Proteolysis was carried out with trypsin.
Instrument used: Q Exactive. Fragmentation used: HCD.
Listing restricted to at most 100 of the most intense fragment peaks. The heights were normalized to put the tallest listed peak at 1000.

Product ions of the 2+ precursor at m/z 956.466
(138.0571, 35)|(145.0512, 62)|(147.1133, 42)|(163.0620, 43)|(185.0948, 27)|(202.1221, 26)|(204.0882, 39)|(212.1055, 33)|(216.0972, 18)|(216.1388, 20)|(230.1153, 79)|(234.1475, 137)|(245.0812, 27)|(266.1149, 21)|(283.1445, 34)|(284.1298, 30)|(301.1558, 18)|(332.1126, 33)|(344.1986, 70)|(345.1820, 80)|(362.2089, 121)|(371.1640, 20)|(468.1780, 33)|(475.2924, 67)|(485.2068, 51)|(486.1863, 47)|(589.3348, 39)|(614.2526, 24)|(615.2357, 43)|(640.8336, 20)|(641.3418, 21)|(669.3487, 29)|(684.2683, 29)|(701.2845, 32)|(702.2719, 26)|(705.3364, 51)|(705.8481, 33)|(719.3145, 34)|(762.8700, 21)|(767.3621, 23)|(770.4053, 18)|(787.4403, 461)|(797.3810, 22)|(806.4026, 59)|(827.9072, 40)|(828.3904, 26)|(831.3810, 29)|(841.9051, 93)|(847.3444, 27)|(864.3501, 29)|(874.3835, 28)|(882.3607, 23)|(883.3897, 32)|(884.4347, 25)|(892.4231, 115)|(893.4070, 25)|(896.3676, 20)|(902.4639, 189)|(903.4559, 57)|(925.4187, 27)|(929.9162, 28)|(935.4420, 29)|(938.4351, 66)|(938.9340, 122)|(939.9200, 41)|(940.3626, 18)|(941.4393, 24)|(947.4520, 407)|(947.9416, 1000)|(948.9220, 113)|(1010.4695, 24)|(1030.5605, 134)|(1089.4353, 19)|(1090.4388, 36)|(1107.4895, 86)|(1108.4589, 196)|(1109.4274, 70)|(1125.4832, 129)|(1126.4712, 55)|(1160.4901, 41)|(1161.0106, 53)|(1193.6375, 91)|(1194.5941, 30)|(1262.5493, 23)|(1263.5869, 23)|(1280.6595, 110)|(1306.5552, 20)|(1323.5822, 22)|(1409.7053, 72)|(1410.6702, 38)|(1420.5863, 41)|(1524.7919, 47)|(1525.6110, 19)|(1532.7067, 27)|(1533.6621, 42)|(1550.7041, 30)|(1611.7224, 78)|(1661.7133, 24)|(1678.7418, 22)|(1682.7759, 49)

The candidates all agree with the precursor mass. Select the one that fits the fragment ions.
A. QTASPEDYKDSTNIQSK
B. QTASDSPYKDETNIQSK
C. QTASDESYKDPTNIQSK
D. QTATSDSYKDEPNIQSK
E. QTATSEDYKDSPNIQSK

Answer C: QTASDESYKDPTNIQSK. Compare the matched b and y ions: 17 for A, 19 for B, 25 for C, 16 for D and 17 for E.

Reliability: 99%
Fragment assignments: y1 +K 147.1133, y2 +S 234.1475, y3 +Q 362.2089, y4 +I 475.2924, y5 +N 589.3348, y7 +PT 787.4403, y8 +D 902.4639, y9 +K 1030.5605, y10 +Y 1193.6375, y11 +S 1280.6595, y11 2+ 640.8336, y12 +E 1409.7053, y13 2+ +D 762.8700, y15 +AS 1682.7759, y15 2+ 841.9051, y16 2+ +T 892.4231, b2 +QT 230.1153, b3 +A 301.1558, b8 882.3607, b9 +K 1010.4695, b10 +D 1125.4832, b12 +PT 1323.5822, b13 2+ +N 719.3145, b14 +I 1550.7041, b15 +Q 1678.7418, b16 2+ +S 883.3897, y2-H2O 216.1388, y3-H2O 344.1986, y3-NH3 345.1820, y7-NH3 770.4053, y14-H2O 2+ 797.3810, b2-H2O 212.1055, b3-H2O 283.1445, b3-NH3 284.1298, b4-NH3 371.1640, b5-H2O 485.2068, b5-NH3 486.1863, b6-H2O 614.2526, b6-NH3 615.2357, b7-H2O 701.2845, b7-NH3 702.2719, b8-H2O 864.3501, b10-H2O 1107.4895, b10-NH3 1108.4589, b12-NH3 1306.5552, b13-NH3 1420.5863, b14-H2O 1532.7067, b14-NH3 1533.6621, b15-NH3 1661.7133, b15-NH3 2+ 831.3810, b16-H2O 2+ 874.3835, a2 202.1221, prec-H2O 2+ 947.4520, prec-NH3 2+ 947.9416, int DE 245.0812, int SDE 332.1126